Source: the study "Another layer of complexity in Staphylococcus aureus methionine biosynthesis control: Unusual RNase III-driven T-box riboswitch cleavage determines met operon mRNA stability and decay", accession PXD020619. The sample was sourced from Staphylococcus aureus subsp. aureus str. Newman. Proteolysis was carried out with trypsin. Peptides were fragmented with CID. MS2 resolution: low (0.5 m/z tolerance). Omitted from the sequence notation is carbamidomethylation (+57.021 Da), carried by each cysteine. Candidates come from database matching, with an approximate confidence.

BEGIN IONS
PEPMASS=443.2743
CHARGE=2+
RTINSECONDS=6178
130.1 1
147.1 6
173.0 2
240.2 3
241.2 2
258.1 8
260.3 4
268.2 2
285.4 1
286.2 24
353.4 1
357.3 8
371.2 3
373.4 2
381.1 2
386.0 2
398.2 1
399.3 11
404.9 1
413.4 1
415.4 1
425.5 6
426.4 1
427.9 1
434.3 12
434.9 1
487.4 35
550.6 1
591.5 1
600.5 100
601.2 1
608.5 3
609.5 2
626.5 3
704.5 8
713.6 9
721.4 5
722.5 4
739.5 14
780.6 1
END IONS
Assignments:
* 147.1 = y1
* 260.3 = y2
* 373.4 = y3
* 487.4 = y4
* 600.5 = y5
* 713.6 = y6
* 357.3 = y6++
* 173.0 = b2
* 286.2 = b3
* 399.3 = b4
* 626.5 = b6
* 739.5 = b7
* 608.5 = b6-H2O
* 721.4 = b7-H2O
* 258.1 = a3
* 371.2 = a4
* 434.3 = p-H2O++
ID: DGLINLIK, 0.50; or DGLINIIK, 0.50
I/L variants: identical fragment masses.